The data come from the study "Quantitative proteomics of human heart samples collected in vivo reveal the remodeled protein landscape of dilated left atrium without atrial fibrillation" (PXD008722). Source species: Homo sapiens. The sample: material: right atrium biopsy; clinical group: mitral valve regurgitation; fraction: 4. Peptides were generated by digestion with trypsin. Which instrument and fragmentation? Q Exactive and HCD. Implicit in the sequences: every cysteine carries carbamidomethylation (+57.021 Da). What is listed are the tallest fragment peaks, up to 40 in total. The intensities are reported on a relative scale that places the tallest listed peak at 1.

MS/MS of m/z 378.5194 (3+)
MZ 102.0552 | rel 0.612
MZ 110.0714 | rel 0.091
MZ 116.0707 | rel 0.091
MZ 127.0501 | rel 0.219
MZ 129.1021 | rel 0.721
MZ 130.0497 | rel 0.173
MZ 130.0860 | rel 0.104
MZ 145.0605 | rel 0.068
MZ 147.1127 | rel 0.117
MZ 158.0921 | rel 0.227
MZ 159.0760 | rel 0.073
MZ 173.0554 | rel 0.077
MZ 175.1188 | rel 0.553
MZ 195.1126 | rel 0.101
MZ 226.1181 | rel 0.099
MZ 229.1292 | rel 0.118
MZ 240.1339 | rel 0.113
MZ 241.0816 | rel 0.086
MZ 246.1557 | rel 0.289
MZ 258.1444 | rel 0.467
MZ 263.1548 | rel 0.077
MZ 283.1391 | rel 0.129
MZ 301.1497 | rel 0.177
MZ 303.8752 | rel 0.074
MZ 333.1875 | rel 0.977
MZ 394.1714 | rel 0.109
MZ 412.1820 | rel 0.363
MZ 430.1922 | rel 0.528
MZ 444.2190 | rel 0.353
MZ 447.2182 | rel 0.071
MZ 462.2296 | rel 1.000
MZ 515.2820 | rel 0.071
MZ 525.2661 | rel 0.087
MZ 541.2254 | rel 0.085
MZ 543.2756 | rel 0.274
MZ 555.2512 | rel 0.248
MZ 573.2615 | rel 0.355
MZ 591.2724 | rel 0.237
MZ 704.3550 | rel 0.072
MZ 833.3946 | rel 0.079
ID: GDKEIEESAR [0.99]
Chemical formula: C45H76N14O20 | Calculated monoisotopic mass: 1132.5360 Da | Precursor error: +0.3 ppm | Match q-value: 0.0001 | Protein match: Titin (TTN, Q8WZ42) | Residues: 24589-24598 | Order not fixed by the main ion series: G1-D2
Annotated peaks: 102.0552 (imm. E) | 145.0605 (a2) | 158.0921 (y1-NH3) | 159.0760 (SA internal) | 173.0554 (b2) | 175.1188 (y1) | 229.1292 (y2-NH3) | 240.1339 (KE-H2O internal) | 246.1557 (y2) | 258.1444 (KE internal) | 283.1391 (b3-H2O) | 301.1497 (b3) | 333.1875 (y3) | 412.1820 (b4-H2O) | 430.1922 (b4) | 444.2190 (y4-H2O) | 462.2296 (y4) | 515.2820 (a5) | 525.2661 (b5-H2O) | 543.2756 (b5) | 573.2615 (y5-H2O) | 591.2724 (y5) | 704.3550 (y6) | 833.3946 (y7)